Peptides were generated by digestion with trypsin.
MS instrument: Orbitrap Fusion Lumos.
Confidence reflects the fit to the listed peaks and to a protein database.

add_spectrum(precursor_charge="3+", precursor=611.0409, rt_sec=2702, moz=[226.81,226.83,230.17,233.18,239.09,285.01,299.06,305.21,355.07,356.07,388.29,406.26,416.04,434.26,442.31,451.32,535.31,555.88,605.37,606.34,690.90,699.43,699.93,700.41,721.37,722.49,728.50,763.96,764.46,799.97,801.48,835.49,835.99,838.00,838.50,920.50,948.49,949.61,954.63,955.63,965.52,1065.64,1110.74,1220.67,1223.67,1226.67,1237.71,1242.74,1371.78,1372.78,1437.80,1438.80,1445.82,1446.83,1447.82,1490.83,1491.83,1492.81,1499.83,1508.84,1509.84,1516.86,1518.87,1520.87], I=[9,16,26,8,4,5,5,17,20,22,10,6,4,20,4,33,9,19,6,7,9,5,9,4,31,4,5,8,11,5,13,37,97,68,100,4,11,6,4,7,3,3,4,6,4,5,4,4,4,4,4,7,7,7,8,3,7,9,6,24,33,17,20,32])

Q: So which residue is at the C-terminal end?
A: Lysine [K].

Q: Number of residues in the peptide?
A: 8 amino acid residues.

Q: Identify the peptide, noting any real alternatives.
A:
1. [+304.2071]-ETADNLK[+304.2071]K[+304.2071]: 0.99

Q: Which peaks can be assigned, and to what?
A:
451.32: y1 +K[+304.2071]
442.31: y2(2+) +K[+304.2071]
1110.74: y4 +NL
555.88: y4(2+)
699.43: y7(2+) +TAD
434.26: b1 +[+304.2071]-E
535.31: b2 +T
606.34: b3 +A
721.37: b4 +D
948.49: b6 +NL
690.90: b7(2+) +K[+304.2071]
406.26: a1
920.50: a6
605.37: precursor-NH3(3+)
305.21: intact tag

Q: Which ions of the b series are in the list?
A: b1, b2, b3, b4, b6 and b7.